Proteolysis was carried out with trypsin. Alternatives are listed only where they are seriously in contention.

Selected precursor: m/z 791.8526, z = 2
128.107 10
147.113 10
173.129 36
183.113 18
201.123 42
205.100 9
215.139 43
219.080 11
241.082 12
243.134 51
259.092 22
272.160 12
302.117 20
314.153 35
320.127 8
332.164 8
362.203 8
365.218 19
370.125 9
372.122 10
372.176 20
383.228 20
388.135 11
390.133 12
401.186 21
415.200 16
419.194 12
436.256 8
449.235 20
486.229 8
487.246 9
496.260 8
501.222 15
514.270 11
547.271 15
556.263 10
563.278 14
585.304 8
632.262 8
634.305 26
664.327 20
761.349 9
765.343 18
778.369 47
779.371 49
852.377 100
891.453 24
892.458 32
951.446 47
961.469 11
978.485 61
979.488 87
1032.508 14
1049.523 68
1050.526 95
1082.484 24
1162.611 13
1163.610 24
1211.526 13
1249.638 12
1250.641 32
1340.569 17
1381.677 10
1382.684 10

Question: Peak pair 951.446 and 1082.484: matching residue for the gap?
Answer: Peak-to-peak difference 131.038; matches methionine (M), residue mass 131.040.

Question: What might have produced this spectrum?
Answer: LEEEMVSMSGDEVK (99%)

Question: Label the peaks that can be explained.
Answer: 147.11 -> y(1) | 215.14 -> a(2) | 243.13 -> b(2) | 370.13 -> EEE-H2O internal | 372.12 -> EEM-H2O internal | 372.18 -> b(3) | 388.14 -> EEE internal | 390.13 -> EEM internal | 501.22 -> b(4) | 547.27 -> y(5) | 632.26 -> b(5) | 634.31 -> y(6) | 765.34 -> y(7) | 852.38 -> y(8) | 951.45 -> y(9) | 1082.48 -> y(10) | 1211.53 -> y(11) | 1340.57 -> y(12)
Probable co-eluting peptide: VTMSLASINTNSNTK [z=2] - 201.12 -> b(2) | 332.16 -> b(3) | 362.20 -> y(3) | 419.19 -> b(4) | 449.24 -> y(4) | 563.28 -> y(5) | 664.33 -> y(6) | 778.37 -> y(7) | 891.45 -> y(8) | 978.49 -> y(9) | 1049.52 -> y(10) | 1162.61 -> y(11) | 1249.64 -> y(12)